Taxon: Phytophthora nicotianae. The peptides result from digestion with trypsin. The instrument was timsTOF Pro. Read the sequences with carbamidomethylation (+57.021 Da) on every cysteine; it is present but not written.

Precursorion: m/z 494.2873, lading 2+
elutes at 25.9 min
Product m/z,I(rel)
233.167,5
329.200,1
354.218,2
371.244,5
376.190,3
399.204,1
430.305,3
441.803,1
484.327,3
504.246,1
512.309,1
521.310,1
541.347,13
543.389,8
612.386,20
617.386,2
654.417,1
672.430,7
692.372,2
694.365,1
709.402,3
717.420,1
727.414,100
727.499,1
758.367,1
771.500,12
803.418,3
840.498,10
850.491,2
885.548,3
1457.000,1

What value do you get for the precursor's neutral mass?
Result 986.560 Da; calc: (m/z − 1.00728) × 2.

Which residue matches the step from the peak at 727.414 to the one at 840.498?
The interval measures 113.084 and matches leucine or isoleucine (L/I), residue mass 113.084.

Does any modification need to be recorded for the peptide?
None to report.

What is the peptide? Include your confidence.
FIDAGIPVR, 99%

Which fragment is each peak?
371.244 → y3
484.327 → y4
541.347 → y5
612.386 → y6
727.414 → y7
840.498 → y8
376.190 → b3
504.246 → b5
354.218 → y3-NH3
709.402 → y7-H2O
233.167 → a2
Likely also present: TNVEIGILK, 2+, precursor 493.80. Ions: y4 430.305, y5 543.389, y6 672.430, y7 771.500, y8 885.548